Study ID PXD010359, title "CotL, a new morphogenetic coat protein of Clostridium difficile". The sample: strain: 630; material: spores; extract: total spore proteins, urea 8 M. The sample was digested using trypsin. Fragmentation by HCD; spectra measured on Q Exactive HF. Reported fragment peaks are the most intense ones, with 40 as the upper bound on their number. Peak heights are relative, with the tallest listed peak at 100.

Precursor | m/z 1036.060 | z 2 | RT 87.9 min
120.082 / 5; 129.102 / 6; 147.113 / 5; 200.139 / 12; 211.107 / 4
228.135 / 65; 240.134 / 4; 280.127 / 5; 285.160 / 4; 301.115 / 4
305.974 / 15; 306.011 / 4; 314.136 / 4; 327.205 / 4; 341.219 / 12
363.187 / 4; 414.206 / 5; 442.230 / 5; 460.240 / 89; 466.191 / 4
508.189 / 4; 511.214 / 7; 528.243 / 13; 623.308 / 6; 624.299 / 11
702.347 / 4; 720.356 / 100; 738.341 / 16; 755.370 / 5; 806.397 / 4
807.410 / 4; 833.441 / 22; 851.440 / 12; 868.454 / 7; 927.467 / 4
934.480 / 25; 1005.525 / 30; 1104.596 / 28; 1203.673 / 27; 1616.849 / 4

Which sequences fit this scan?
LNINGENIVVATLPYPSEK, probability 99%

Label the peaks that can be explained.
y(1)-H2O	129.102
y(1)	147.113
a(2)	200.139
b(2)-NH3	211.107
b(2)	228.135
int. NGE	301.115
int. PSE	314.136
int. NIV	327.205
b(3)	341.219
y(3)	363.187
y(4)-H2O	442.230
y(4)	460.240
y(5)	623.308
b(6)-NH3	624.299
y(6)-H2O	702.347
y(6)	720.356
b(7)-NH3	738.341
b(7)	755.370
y(7)	833.441
b(8)	868.454
y(8)	934.480
y(9)	1005.525
y(10)	1104.596
y(11)	1203.673
y(15)	1616.849

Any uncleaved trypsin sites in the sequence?
Count: 0.

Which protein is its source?
Nuclease SbcCD subunit D (sbcD, Q18AP4), residues 133 to 151.

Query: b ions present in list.
b2, b3, b7 and b8.